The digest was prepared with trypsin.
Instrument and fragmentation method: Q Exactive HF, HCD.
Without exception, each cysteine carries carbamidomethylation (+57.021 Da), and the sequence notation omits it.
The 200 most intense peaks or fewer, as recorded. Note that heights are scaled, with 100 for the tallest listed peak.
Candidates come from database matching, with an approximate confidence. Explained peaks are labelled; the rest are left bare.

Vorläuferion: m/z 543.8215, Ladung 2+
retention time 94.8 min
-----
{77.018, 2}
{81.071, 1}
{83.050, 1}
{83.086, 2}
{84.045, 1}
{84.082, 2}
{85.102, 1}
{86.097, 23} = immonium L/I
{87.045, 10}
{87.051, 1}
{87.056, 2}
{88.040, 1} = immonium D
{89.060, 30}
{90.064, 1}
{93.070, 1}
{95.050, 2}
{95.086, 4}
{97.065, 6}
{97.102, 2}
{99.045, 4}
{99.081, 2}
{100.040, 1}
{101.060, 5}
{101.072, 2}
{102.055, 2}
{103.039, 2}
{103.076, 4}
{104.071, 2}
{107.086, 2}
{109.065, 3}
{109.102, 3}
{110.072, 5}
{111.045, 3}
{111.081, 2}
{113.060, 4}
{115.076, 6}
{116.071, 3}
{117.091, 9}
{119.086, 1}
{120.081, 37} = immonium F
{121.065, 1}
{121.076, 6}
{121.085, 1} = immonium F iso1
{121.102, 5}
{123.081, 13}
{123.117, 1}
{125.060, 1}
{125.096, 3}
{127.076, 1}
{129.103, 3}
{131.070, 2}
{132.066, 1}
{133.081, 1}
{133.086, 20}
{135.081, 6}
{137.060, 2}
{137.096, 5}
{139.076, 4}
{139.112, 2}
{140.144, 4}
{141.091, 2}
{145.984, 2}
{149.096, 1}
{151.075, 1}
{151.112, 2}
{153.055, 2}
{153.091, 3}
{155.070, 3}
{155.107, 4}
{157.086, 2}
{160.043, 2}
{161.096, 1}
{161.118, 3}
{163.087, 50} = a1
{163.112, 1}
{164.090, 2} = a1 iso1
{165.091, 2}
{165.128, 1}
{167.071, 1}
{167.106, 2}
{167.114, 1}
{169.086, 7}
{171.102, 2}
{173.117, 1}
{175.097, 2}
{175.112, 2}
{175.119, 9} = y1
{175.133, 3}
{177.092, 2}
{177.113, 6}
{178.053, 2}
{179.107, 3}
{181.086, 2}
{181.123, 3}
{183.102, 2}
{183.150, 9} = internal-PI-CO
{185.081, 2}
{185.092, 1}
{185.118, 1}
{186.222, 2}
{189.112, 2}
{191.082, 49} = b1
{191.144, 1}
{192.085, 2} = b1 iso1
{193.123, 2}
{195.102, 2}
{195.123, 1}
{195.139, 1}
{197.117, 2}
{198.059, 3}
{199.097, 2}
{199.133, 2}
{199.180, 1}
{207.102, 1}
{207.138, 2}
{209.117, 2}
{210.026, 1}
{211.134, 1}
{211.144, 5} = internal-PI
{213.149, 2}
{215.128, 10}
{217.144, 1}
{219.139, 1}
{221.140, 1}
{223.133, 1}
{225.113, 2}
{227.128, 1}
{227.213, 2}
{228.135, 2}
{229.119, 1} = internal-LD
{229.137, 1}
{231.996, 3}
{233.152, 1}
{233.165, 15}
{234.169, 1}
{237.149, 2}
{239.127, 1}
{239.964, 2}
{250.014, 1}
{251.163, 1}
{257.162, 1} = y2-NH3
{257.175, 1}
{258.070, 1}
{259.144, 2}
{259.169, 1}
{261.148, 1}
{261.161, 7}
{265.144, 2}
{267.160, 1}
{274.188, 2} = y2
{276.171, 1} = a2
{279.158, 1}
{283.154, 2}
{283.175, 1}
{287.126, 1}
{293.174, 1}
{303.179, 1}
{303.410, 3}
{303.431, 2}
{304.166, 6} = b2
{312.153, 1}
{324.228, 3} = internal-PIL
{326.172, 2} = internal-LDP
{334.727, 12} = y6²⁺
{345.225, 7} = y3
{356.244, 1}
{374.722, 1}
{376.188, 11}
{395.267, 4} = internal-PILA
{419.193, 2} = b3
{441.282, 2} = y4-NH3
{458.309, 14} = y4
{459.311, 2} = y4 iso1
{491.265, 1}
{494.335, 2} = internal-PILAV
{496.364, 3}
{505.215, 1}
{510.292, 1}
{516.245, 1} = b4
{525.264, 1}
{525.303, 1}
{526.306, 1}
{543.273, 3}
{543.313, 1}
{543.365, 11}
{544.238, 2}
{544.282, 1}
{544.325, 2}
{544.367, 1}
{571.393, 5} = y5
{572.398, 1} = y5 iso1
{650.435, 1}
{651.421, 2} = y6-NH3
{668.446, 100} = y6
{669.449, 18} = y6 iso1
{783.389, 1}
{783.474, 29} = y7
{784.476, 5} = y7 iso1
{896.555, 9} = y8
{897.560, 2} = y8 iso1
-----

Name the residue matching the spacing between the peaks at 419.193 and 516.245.
Subtraction gives 97.052, which matches the residue mass of proline (P) (97.053).

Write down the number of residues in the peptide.
It has 9 residues.

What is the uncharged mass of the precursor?
In daltons, 1085.628, from (m/z − 1.00728) × 2.

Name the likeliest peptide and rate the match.
[+43.0058]-FLDPILAVR
Match confidence: 0.90

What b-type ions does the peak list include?
b1, b2, b3 and b4.

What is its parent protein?
Chromosome partitioning protein ParB (NITINOP_1439, A0A0S4KTE9), residues 106 to 114.